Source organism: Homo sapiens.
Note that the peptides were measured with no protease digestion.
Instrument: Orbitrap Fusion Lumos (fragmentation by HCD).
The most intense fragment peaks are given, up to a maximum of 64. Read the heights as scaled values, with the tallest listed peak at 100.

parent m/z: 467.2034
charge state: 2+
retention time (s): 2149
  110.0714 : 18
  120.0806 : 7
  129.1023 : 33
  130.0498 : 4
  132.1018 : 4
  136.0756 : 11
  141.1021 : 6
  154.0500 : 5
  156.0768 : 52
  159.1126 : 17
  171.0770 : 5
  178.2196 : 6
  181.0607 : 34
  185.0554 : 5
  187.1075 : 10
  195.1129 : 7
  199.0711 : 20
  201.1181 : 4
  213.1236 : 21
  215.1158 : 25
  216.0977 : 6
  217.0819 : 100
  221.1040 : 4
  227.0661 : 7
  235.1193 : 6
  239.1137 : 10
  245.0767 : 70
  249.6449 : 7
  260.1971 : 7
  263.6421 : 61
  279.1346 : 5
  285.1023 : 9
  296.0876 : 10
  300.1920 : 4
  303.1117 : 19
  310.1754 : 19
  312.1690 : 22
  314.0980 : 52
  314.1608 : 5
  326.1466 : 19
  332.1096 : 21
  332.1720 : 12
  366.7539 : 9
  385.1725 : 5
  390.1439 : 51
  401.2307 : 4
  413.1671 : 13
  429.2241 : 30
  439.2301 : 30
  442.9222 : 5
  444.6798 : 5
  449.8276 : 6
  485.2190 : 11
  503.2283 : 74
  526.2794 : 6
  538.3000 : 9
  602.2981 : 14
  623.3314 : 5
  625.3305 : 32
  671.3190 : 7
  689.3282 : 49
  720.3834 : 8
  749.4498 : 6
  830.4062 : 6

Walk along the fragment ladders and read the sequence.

Precursor: m/z 467.2034; charge: 2+; neutral mass: 932.392 Da.

y series | from C-terminus | start H2O + H+ (19.018):
y1 156.0768: +137.0590 = H
y2 303.1117: +147.0349 = M(+15.99)
y3 390.1439: +87.0322 = S
y4 503.2283: +113.0844 = L/I
y5 602.2981: +99.0698 = V
y6 689.3282: +87.0301 = S
What is left from the last y ion to MH+: 244.07 = a mass that would fit D + E, or M(+15.99) + P

b series | from N-terminus | start H+ (1.007):
b2 245.0767: +244.0694 = a mass that would fit D + E, or M(+15.99) + P
b3 332.1096: +87.0329 = S

Partial sequence: (244.0694 Da)SVLSM(ox)H. I and L are not distinguished.

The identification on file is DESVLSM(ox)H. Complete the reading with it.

DE weighs 244.070, for the gap of 244.0694.
The peptide's calculated mass is 932.391 Da.

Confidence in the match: 99%
Fragment assignments:
110.0714: imm. H
156.0768: y1
159.1126: SV-28 internal
187.1075: SV internal
217.0819: a2
227.0661: b2-18
239.1137: y2-64
245.0767: b2
285.1023: y2-18
300.1920: SVL internal
303.1117: y2
314.0980: b3-18
326.1466: y3-64
332.1096: b3
390.1439: y3
413.1671: b4-18
439.2301: y4-64
485.2190: y4-18
503.2283: y4
538.3000: y5-64
602.2981: y5
625.3305: y6-64
671.3190: y6-18
689.3282: y6